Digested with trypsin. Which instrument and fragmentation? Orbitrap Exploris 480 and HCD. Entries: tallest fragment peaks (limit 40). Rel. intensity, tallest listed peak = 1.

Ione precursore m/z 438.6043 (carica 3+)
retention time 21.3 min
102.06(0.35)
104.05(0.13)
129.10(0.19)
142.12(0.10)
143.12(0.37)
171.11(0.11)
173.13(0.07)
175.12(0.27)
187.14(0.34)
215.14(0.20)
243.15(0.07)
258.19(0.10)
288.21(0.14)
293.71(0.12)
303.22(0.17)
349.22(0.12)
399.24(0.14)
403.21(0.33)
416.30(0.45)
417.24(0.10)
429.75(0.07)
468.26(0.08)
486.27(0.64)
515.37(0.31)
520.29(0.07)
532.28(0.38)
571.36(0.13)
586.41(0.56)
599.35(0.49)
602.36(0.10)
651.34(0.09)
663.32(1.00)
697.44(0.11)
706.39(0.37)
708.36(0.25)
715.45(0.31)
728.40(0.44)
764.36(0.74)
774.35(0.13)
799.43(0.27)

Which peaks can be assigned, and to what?
imm E = 102.06, int(AV-CO) = 143.12, int(AV) = 171.11, y1+ = 175.12, y4++ = 258.19, y5++ = 293.71, y2+ = 303.22, y6-H2O++ = 349.22, b3+ = 399.24, y3+ = 416.30, b4-H2O+ = 468.26, b4+ = 486.27, y4+ = 515.37, a5+ = 571.36, y5+ = 586.41, b5+ = 599.35, y6-H2O+ = 697.44, y6+ = 715.45, b6+ = 728.40, b7+ = 799.43

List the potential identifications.
1. RLESIEAVIKR (0.99)
Likely co-fragmented peptide: LTMDEIR [z=2] - b2+ = 215.14, y2+ = 288.21, y3+ = 417.24, y4+ = 532.28, y5+ = 663.32, y6+ = 764.36